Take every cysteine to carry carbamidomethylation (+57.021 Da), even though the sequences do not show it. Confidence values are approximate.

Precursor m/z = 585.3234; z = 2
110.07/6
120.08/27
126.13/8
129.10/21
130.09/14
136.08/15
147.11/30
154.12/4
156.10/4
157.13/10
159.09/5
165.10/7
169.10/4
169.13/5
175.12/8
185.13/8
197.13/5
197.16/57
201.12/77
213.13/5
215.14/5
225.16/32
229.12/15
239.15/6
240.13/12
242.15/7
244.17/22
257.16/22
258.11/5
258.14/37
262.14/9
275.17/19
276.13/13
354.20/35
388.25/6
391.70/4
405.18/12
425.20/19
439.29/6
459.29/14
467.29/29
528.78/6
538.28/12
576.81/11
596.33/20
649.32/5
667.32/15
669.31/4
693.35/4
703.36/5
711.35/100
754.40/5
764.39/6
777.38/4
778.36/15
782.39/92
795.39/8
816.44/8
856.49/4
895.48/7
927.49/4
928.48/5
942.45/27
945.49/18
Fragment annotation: b6 711.35, b7 782.39, y2-NH3 258.14, y1 147.11, y2-H2O 257.16, y1-H2O 129.10, b5 596.33, y2 275.17, y1-NH3 130.09, y4 459.29, precursor-NH3 2+ 576.81, b2 242.15, b8 895.48, y3 388.25, b7-H2O 764.39, y9 2+ 528.78, b6-H2O 693.35, b7 2+ 391.70
Suggested sequence: IQEPKDALQK, strong
Mods: none
Formula: C51H88N14O17
Calculated monoisotopic mass: 1168.6452 Da
Precursor error: -11.1 ppm
Bonds covered: 7 of 9
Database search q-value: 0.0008
Source protein: Epidermal growth factor receptor kinase substrate 8-like protein 3 (EPS8L3, F1N4S3)
Protein positions: 44-53
Species: Bos taurus
Residues the ladder does not order: E3-K5
Likely also present: DIFQEIYDK (2+, m/z 585.79): b2 229.12, y3 425.20, y4 538.28, y5 667.32, y6 795.39, y7 942.45

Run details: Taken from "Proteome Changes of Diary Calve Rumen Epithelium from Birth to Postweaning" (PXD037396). The origin of the sample is Bos taurus. Sample conditions: strain: Holstein; material: rumen epithelium. Peptides were produced with trypsin as the protease. Mass spectrometer Q Exactive HF, fragmentation HCD.